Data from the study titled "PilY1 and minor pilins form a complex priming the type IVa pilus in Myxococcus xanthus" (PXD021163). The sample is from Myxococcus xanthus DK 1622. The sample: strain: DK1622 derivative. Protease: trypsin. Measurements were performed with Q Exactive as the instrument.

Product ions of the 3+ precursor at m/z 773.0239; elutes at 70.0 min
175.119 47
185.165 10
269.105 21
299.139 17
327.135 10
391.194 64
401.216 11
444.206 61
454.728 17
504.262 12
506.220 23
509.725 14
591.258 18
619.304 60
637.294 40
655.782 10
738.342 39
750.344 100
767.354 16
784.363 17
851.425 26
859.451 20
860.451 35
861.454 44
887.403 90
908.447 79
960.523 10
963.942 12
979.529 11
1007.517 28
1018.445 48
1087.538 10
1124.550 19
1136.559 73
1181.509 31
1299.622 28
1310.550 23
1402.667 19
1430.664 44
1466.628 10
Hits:
1. RTYTDTIGVEYMHMLDSER (almost certain)
Modified residues: none
Precursor error: -0.7 ppm
Matched intensity: 85%
Peak assignments: y1 175.119, internal-MH 269.105, y3 391.194, y7^2 444.206, b8^2 454.728, b9^2 504.262, y4 506.220, y8^2 509.725, y9^2 591.258, y5 619.304, b5 637.294, y10^2 655.782, b6 738.342, y6 750.344, precursor-NH3^3 767.354, b13^2 784.363, b7 851.425, y7 887.403, b8 908.447, b16^2 963.942, b9 1007.517, y8 1018.445, b10 1136.559, y9 1181.509, b11 1299.622, y10 1310.550, a12 1402.667, b12 1430.664, y12 1466.628